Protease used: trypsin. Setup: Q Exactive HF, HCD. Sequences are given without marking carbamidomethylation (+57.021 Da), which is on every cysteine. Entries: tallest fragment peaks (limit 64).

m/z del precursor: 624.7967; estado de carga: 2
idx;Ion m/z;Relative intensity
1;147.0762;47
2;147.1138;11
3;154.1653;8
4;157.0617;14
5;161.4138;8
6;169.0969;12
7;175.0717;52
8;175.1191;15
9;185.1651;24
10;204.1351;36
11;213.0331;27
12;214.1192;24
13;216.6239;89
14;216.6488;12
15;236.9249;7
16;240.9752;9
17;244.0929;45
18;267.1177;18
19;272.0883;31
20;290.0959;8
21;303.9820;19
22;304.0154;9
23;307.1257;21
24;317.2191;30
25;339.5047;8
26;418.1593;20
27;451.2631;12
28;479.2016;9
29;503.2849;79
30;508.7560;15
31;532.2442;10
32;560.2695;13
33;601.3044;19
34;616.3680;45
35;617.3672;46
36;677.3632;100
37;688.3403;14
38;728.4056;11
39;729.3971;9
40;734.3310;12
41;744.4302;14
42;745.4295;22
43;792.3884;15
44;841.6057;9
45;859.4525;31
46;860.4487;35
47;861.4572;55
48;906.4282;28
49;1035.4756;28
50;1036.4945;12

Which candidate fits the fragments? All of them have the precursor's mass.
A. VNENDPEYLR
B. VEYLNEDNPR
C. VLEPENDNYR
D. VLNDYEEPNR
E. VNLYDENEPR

Pick A, VNENDPEYLR.

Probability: 99%
Annotation: 677.3632: y5, 1035.4756: y8, 906.4282: y7, 214.1192: b2, 175.1191: y1, 792.3884: y6, 451.2631: y3